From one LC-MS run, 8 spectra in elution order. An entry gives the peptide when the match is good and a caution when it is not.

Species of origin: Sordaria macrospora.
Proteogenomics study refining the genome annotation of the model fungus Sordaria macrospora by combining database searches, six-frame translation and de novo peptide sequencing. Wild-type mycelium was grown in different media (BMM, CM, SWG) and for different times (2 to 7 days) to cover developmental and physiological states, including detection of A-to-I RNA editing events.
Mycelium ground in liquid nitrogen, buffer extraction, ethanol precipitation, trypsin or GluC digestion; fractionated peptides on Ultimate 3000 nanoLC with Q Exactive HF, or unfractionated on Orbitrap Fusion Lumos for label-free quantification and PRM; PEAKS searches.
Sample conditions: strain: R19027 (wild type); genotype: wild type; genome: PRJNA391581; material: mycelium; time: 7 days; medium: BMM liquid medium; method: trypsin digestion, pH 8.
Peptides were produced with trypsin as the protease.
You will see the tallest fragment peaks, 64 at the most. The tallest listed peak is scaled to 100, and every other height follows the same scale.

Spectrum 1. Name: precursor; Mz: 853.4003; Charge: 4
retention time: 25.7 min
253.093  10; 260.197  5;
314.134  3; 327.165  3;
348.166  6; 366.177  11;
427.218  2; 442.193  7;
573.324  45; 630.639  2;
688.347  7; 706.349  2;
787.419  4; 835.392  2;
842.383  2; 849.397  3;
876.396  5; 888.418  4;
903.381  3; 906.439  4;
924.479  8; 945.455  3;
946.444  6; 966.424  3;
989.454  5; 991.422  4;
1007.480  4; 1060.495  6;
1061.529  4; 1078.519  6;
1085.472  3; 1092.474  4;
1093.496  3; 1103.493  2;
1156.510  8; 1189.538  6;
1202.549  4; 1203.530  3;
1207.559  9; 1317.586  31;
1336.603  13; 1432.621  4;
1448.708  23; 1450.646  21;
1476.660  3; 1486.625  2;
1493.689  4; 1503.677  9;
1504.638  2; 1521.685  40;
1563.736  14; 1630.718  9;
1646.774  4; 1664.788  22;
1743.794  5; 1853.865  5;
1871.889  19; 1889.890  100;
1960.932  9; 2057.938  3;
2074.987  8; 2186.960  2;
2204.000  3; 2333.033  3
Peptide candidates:
1) HDLPKDEATAEENAPQTN[+0.9840]GTTQHHVDPSEIK	near certain, 98%
Theoretical neutral mass: 3409.5658 Da
Error: +1.8 ppm
Source protein: AMP-activated protein kinase glycogen-binding domain-containing protein (SMACR_07073, A0A8S8ZLW7)
Residues: 105-135
Order taken from the database: H1-D2, P4-D6, P15-Q16, G19-Q22, P27-E29, I30-K31
Interpreted peaks:
253.093 b2
260.197 y2
314.134 int(PSE)
327.165 int(PQT)
348.166 b3-H2O
366.177 b3
427.218 int(PSEI)
442.193 int(PQTN[+0.9840])
573.324 y5
630.639 y17 3+
688.347 y6
706.349 b6
787.419 y7
835.392 b7
888.418 b8-H2O
906.439 b8
924.479 y8
945.455 y17 2+
1007.480 b9
1060.495 b10-H2O
1061.529 y9
1078.519 b10
1093.496 y20-H2O 2+
1189.538 b11-H2O
1202.549 y22 2+
1207.559 b11
1336.603 b12
1432.621 b13-H2O
1448.708 y13
1450.646 b13
1493.689 a14
1503.677 b14-H2O
1504.638 b14-NH3
1521.685 b14
1563.736 y14
1646.774 y15-H2O
1664.788 y15
1871.889 y17-H2O
1889.890 y17
1960.932 y18
2057.938 y19-NH3
2074.987 y19
2204.000 y20

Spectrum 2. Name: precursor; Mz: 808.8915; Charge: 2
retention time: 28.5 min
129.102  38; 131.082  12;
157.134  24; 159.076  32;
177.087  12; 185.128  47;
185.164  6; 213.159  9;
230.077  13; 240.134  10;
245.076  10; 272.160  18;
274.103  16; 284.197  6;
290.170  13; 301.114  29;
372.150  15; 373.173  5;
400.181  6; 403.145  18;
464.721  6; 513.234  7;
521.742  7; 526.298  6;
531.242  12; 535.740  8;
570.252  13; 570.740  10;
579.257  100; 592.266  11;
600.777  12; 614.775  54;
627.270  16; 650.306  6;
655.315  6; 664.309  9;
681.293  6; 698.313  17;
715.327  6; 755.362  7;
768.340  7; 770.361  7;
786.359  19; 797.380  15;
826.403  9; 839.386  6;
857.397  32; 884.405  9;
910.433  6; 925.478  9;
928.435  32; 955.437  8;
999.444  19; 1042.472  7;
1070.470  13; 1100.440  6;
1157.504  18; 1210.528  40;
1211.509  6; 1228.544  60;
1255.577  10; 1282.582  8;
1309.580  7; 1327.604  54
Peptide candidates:
1) SADEKPSAAANDAVLAS	near certain, 99%
Theoretical neutral mass: 1615.7689 Da
Error: -0.3 ppm
Source protein: RRM domain-containing protein (SMACR_04785, A0A8S9A4D6)
Residues: 33-49
Order taken from the database: S1-A2, P6-S7, A16-S17
Interpreted peaks:
131.082 a2
157.134 int(LA-CO)
159.076 b2
177.087 y2
185.128 int(LA)
185.164 int(VL-CO)
213.159 int(VL)
230.077 int(ND)
245.076 int(DE)
272.160 y3-H2O
274.103 b3
284.197 int(AVL)
290.170 y3
301.114 int(AND)
372.150 int(AAND)
373.173 int(DEK)
400.181 int(NDAV)
403.145 b4
464.721 b10 2+
513.234 b5-H2O
521.742 b11 2+
531.242 b5
570.252 b12-H2O 2+
570.740 b12-NH3 2+
579.257 b12 2+
614.775 b13 2+
664.309 b14 2+
715.327 b7
786.359 b8
839.386 b9-H2O
857.397 b9
910.433 b10-H2O
928.435 b10
1042.472 b11
1157.504 b12
1210.528 b13-H2O
1211.509 b13-NH3
1228.544 b13
1327.604 b14

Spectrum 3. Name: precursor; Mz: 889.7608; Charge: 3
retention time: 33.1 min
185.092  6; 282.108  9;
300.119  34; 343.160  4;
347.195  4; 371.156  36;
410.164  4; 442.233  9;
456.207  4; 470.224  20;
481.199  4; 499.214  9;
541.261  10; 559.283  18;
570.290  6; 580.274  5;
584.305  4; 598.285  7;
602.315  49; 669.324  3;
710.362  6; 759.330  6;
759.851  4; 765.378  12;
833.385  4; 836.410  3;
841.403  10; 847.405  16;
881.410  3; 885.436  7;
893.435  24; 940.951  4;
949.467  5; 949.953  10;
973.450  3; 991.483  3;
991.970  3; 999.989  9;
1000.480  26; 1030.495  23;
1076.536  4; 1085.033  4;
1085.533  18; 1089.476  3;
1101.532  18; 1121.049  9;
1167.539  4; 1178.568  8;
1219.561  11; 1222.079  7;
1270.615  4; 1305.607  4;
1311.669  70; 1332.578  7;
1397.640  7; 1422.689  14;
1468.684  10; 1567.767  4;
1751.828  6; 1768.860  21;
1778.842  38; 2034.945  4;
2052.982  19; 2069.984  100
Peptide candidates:
1) GAPSDAVATESNQQPIAHGAYPGTAEK	near certain, 99%
Theoretical neutral mass: 2666.2572 Da
Error: +1.2 ppm
Source protein: RRM domain-containing protein (SMACR_00702, A0A8S8ZWS9)
Residues: 253-279
Order taken from the database: G1-A6, S11-N12, P15-I16, P22-T24, A25-K27
Interpreted peaks:
185.092 int(PS)
282.108 int(PSD-H2O)
300.119 int(PSD)
347.195 y3
371.156 int(APSD)
410.164 b5-H2O
456.207 int(PGTAE)
470.224 int(PSDAV)
481.199 b6-H2O
499.214 b6
541.261 int(PSDAVA)
570.290 a7
580.274 b7-H2O
584.305 y6-H2O
598.285 b7
602.315 y6
669.324 b8
765.378 y7
836.410 y8
881.410 b10-H2O
893.435 y9
940.951 y18-NH3 2+
949.467 y18 2+
999.989 y19 2+
1030.495 y10
1085.033 y21 2+
1101.532 y11
1311.669 y13
1422.689 y14-NH3
1567.767 y15
1751.828 y17-NH3
1768.860 y17
2052.982 y20-NH3
2069.984 y20

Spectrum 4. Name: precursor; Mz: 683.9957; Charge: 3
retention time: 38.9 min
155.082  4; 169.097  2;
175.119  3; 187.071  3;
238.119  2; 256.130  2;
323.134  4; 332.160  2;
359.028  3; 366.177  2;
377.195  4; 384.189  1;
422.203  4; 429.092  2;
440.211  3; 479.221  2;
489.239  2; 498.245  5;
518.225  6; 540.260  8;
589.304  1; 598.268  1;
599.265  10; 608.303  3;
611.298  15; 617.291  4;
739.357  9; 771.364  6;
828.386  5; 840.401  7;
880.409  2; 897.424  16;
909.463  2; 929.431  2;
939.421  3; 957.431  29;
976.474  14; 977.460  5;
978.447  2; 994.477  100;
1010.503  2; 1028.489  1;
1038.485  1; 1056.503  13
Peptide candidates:
1) VD[-18.0106]DKPAYGEVPGTQAYAMR	toss-up, 45%
2) VDD[-18.0106]KPAYGEVPGTQAYAMR	toss-up, 45%
The peaks do not settle the modification site.
Source protein: Uncharacterized protein (SMACR_00628, A0A8S8ZR78)
Residues: 58-76
Interpreted peaks for the first candidate:
155.082 int(PG)
169.097 a2
175.119 y1
187.071 int(GE)
238.119 int(PGT-H2O)
256.130 int(PGT)
332.160 int(PAY)
377.195 y3
384.189 int(PGTQ)
422.203 b4-H2O
440.211 b4
479.221 b9 2+
518.225 int(PAYGE)
540.260 y4
608.303 b6
611.298 y5
617.291 int(PAYGEV)
739.357 y6
771.364 b7
828.386 b8
840.401 y7
880.409 y8-NH3
897.424 y8
929.431 b18-H2O 2+
939.421 b9-H2O
957.431 b9
976.474 y9-H2O
977.460 y9-NH3
994.477 y9
1038.485 b10-H2O
1056.503 b10

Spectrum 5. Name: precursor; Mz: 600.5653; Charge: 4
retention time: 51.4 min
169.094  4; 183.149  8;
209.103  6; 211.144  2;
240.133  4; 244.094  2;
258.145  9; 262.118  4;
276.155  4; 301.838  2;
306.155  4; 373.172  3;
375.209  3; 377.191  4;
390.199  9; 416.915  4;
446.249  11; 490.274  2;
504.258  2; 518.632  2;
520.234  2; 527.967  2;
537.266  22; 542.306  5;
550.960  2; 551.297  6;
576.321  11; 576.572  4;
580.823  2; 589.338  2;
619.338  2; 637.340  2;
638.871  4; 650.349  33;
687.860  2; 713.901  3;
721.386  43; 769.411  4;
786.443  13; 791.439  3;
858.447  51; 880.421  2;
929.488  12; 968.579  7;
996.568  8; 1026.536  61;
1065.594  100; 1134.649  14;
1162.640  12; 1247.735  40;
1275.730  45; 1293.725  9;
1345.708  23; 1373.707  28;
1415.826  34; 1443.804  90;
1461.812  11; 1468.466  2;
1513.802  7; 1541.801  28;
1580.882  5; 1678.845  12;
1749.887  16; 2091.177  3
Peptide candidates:
1) RFAAPSRPLS[+79.9663]PLPAHALFNEK	toss-up, 60%
Interpreted peaks:
183.149 int(PL-CO)
209.103 int(AH)
211.144 int(PL)
240.133 int(AAP)
244.094 int(NE)
258.145 y2-H2O
262.118 int(FN)
276.155 y2
306.155 int(PAH)
373.172 y3-NH3
375.209 b3
377.191 int(PAHA)
390.199 y3
446.249 b4
490.274 b9-NH3 2+
520.234 y4-NH3
537.266 y4
637.340 int(PAHALF)
650.349 y5
721.386 y6
769.411 b7-NH3
786.443 b7
858.447 y7
929.488 y8
968.579 a9
996.568 b9
1026.536 y9
1065.594 b10-H3PO4
1162.640 b11-H3PO4
1275.730 b12-H3PO4
1345.708 a12
1373.707 b12
1443.804 b14-H3PO4
1513.802 a14
1541.801 b14
1580.882 b15-H3PO4
1678.845 b15
1749.887 b16

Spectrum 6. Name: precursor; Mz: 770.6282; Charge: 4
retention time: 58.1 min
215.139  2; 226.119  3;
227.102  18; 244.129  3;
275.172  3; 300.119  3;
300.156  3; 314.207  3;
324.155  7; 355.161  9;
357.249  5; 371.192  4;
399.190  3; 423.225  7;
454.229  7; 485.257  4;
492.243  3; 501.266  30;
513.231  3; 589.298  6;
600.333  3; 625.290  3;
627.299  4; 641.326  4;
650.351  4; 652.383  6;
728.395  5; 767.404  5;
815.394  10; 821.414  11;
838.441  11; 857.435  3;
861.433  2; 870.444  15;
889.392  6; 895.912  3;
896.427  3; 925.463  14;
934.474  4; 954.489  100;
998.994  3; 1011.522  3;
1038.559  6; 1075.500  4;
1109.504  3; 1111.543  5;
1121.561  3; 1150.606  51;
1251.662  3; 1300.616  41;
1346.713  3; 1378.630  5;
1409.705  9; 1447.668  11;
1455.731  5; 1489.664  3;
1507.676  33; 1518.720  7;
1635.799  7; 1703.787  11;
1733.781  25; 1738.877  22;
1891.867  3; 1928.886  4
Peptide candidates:
1) SPDVNKPT[+79.9663]PPPPAEPEPVPVPEQVPEQK	very likely, 95%
Theoretical neutral mass: 3078.4951 Da
Error: -3.7 ppm
Source protein: Chitin biosynthesis protein CHS5 (SMACR_05204, A0A8S8ZQU9)
Residues: 311-338
Order taken from the database: S1-D3, P7-A13, P15-E16, P17-V18, P19-V20, P25-E26, Q27-K28
Interpreted peaks:
227.102 int(EP)
275.172 y2
300.119 b3
324.155 int(PEP)
355.161 int(PEQ)
371.192 a4
399.190 b4
423.225 int(PEPV)
454.229 int(VPEQ)
492.243 int(PPPAE)
501.266 y4
513.231 b5
589.298 int(PPPPAE)
600.333 y5
641.326 b6
650.351 int(PVPEQV)
728.395 y6
821.414 b8-H3PO4
857.435 y7
954.489 y8
1150.606 y10
1346.713 y12
1378.630 b13
1409.705 b14-H3PO4
1489.664 b14-H2O
1507.676 b14
1635.799 b16-H3PO4
1733.781 b16

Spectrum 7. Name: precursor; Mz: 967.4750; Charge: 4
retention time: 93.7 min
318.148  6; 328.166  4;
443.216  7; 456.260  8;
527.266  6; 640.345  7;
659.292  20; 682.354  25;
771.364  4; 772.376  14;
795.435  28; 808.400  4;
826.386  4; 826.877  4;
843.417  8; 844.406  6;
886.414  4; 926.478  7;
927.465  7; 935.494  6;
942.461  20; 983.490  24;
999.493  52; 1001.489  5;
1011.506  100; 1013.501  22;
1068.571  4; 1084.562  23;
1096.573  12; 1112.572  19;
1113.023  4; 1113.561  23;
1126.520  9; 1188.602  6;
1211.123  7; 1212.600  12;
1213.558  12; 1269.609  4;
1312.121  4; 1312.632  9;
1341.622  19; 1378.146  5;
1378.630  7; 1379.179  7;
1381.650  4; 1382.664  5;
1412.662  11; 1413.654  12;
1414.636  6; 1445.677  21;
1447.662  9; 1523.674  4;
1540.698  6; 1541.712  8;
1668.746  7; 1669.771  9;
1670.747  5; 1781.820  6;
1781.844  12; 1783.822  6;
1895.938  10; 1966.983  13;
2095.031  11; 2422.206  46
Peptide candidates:
1) LARDPEIM[+15.9949]GIMSDPVMQAILQQAQSDPAALSEHMR picked at isotope +1	likely, 75%
2) LARDPEIM[+15.9949]GIMSDPVMQAILQQ[+0.9840]AQSDPAALSEHMR	long shot, 10%
Deamidation and a 13C precursor both add about 1 Da.
Source protein: STI1 domain-containing protein (SMACR_01394, A0A8S8ZUE7)
Residues: 521-555
Interpreted peaks for the first candidate:
318.148 int(IM[+15.9949]G)
328.166 int(PVM)
443.216 y3
456.260 b4
527.266 int(PVMQA)
640.345 int(PVMQAI)
659.292 y5
682.354 b6
772.376 y6
795.435 b7
826.386 y7-NH3
843.417 y7
935.494 b9-CH4SO
942.461 b8
983.490 y18 2+
999.493 b9
1011.506 y9
1112.572 b10
1113.023 y20 2+
1126.520 y10
1211.123 y22 2+
1213.558 y11
1312.121 y24 2+
1312.632 b12-H2O
1341.622 y12
1412.662 y13
1413.654 y13 iso1
1445.677 b13
1523.674 y14-NH3
1540.698 y14
1541.712 y14 iso1
1668.746 y15
1781.844 y16

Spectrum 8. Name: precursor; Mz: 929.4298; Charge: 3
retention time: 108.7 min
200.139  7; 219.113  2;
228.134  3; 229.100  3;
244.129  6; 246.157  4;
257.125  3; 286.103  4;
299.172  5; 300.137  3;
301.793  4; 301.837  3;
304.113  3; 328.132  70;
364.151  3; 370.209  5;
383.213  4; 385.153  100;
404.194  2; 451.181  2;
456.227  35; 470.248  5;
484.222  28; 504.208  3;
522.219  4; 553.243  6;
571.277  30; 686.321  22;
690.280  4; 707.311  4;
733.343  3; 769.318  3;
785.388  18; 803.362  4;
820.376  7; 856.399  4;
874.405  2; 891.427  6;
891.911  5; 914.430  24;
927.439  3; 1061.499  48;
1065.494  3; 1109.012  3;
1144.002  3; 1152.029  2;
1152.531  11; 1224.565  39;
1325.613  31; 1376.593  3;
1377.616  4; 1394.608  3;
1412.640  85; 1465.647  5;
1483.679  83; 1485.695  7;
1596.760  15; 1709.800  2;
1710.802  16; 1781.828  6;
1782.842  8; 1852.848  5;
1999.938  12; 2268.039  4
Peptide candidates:
1) C[+39.9949]LAGVSSEFAANLASTYFEVDTSHAR	likely, 70%
Interpreted peaks:
200.139 int(NL-CO)
219.113 int(FA)
228.134 int(NL)
229.100 a2
244.129 int(GVS)
246.157 y2
257.125 int(AAN)
286.103 int(SSE-H2O)
299.172 int(ANL)
300.137 a3
304.113 int(SSE)
328.132 b3
364.151 int(SEF)
370.209 int(AANL)
383.213 y3
385.153 b4
404.194 int(FAAN)
451.181 int(SSEF)
456.227 a5
470.248 y4
484.222 b5
553.243 b6-H2O
686.321 y6
733.343 y13-H2O 2+
769.318 b8-H2O
785.388 y7
891.427 y16 2+
914.430 y8
1061.499 y9
1152.029 y21 2+
1224.565 y10
1325.613 y11
1412.640 y12
1483.679 y13
1596.760 y14
1710.802 y15
1781.828 y16
1782.842 y16 iso1
1999.938 y18